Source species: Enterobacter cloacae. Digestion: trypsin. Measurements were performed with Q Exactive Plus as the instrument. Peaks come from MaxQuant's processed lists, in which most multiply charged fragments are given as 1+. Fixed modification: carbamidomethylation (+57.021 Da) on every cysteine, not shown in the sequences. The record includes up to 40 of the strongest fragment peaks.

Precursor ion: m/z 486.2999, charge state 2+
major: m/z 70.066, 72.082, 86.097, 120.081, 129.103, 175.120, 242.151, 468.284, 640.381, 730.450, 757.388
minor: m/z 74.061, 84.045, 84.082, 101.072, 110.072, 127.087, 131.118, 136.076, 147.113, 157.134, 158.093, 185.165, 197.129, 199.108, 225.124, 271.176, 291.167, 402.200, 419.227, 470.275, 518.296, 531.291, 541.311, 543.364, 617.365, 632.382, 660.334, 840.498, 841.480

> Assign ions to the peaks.
147.113 y1
291.167 y3
419.227 y4
518.296 y5
617.365 y6
730.450 y7
242.151 b2
129.103 y1-H2O
402.200 y4-NH3
840.498 y8-H2O
841.480 y8-NH3
225.124 b2-NH3
72.082 imm. V
84.045 imm. Q-NH3
84.082 imm. K-NH3
86.097 imm. L/I
101.072 imm. Q

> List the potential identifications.
#1 IQLVVQSGK - 0.99

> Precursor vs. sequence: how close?
The theoretical value, m/z 486.2978, yields a relative error of +4.2 ppm.

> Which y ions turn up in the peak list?
y1, y3, y4, y5, y6 and y7.

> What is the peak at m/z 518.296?
Identity of m/z 518.296: y5 - the last 5 residues (VQSGK), charge 1+.